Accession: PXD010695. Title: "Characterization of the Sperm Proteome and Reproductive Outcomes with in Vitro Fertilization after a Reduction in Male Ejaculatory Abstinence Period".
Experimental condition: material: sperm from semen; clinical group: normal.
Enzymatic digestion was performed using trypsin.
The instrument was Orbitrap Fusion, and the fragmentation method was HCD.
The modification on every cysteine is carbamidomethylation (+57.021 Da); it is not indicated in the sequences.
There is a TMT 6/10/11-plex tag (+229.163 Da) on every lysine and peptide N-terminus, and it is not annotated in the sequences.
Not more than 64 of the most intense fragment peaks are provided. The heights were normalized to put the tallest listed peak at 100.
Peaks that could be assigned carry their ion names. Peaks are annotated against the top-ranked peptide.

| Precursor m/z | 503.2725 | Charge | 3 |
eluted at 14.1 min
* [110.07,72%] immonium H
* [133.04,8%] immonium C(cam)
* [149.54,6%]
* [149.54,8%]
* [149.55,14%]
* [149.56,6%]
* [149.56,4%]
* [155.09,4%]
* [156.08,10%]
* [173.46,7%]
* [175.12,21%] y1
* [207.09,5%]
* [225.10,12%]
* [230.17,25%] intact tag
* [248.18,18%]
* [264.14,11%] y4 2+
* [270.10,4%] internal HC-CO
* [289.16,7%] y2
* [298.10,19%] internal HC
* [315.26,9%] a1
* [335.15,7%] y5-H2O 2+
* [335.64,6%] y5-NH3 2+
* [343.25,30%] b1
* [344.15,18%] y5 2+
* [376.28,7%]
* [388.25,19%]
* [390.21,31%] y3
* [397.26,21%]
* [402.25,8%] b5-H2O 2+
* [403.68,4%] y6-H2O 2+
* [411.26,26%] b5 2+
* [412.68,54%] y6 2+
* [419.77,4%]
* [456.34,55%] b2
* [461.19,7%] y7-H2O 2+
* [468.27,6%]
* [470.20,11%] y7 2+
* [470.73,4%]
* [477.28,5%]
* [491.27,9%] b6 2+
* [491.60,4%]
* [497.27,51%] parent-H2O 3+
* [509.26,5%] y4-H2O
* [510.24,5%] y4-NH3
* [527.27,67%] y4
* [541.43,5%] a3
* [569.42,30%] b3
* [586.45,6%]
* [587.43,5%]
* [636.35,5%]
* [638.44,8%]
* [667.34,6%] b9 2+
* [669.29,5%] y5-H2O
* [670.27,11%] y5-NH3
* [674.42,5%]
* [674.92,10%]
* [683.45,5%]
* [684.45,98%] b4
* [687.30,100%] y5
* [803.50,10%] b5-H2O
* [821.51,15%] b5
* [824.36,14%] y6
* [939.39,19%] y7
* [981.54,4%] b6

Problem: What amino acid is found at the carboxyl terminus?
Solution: That is arginine (R).

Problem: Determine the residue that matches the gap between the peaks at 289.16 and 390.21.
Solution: Here the gap is 101.05, a match for threonine (T) with its residue mass of 101.05.

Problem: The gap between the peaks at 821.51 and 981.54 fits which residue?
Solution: The interval measures 160.03 and matches cysteine (C) with carbamidomethylation, residue mass 160.03.

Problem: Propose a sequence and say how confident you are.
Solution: {"ILIN[+0.9840]HCHTNR": "very high"}

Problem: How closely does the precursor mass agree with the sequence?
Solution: The theoretical value, m/z 503.2716, yields a relative error of +1.9 ppm.

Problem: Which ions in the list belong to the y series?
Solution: y1, y2, y3, y4, y5, y6 and y7.

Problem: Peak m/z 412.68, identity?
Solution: The ion observed at m/z 412.68 is y6 2+. It represents the last 6 residues (HCHTNR), charge 2+.